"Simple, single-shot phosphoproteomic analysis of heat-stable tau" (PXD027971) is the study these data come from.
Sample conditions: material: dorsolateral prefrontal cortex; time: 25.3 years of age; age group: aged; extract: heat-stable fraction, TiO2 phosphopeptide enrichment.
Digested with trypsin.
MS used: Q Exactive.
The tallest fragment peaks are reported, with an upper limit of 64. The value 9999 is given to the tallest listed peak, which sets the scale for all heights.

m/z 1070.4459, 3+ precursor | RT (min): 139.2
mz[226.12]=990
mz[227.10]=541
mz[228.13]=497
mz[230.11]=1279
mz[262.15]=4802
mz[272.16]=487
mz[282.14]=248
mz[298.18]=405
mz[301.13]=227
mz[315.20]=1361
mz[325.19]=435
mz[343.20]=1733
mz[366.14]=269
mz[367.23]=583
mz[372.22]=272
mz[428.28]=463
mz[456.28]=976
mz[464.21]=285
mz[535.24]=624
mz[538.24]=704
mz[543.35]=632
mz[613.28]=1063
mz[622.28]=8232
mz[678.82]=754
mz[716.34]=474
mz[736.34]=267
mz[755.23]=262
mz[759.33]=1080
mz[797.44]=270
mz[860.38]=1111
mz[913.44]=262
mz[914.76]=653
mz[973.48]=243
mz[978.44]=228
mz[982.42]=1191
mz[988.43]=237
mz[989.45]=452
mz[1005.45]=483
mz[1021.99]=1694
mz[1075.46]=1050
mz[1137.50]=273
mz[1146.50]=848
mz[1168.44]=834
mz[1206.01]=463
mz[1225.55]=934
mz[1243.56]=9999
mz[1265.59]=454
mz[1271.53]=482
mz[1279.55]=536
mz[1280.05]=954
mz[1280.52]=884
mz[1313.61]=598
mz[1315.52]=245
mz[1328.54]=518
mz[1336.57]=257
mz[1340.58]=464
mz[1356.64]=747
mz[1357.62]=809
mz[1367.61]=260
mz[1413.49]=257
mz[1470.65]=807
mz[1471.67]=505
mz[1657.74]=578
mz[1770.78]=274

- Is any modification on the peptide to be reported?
  Affirmative: phosphorylation on S7 and phosphorylation on S8.

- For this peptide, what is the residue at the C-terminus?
  R, that is, arginine.

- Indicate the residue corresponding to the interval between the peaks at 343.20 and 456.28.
  Observed 113.08, residue mass 113.08, matched to leucine or isoleucine (L/I).

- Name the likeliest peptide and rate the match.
    ASALLFS[Phospho]S[Phospho]DEEDQWNIPASQTHSASDSR, probability 99%

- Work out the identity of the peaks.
  internal-NI	228.13
b3	230.11
y2	262.15
internal-SAL	272.16
internal-WN	301.13
a4	315.20
b4-H2O	325.19
b4	343.20
a5	428.28
b5	456.28
y4	464.21
y5	535.24
y10(2+)	538.24
y12-H2O(2+)	613.28
y6	622.28
y13(2+)	678.82
y7	759.33
y8	860.38
y9	988.43
y10	1075.46
y11	1146.50
y12-H2O	1225.55
y12	1243.56
y13	1356.64